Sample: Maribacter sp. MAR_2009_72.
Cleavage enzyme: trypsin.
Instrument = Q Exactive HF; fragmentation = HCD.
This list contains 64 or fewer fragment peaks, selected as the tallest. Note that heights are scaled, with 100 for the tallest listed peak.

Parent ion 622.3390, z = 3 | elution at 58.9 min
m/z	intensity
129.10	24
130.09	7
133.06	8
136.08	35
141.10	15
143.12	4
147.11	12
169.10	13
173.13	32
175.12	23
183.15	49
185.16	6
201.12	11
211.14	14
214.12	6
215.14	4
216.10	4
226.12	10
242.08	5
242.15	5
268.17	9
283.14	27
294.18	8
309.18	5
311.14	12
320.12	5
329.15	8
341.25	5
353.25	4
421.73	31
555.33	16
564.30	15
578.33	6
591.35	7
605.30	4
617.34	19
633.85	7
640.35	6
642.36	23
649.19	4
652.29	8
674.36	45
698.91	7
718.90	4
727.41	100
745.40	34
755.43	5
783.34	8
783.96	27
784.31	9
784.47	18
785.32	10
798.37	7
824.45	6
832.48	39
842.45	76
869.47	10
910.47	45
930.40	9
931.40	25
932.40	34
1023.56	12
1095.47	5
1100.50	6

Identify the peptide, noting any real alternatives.
#1 KVLSYFGDIPAGPTIMR: 0.99

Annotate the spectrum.
842.45 (y8); 674.36 (y6); 910.47 (b8); 136.08 (Imm-Y); 745.40 (y7); 421.73 (y8++); 175.12 (y1); 617.34 (y5); 564.30 (y11++); 211.14 (b2-NH3); 1023.56 (b9); 226.12 (int. PAG); 591.35 (b5); 824.45 (y8-H2O); 320.12 (int. FGD); 341.25 (b3); 309.18 (y5++)

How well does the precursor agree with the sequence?
m/z calculated: 622.3378. Resulting error: +1.9 ppm.

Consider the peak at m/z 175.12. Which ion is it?
Ion: y1. m/z: 175.12. Corresponds to the last residue (R), charge 1+.

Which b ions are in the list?
b3, b5, b8 and b9.

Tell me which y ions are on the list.
y1, y5, y6, y7, y8 and y11.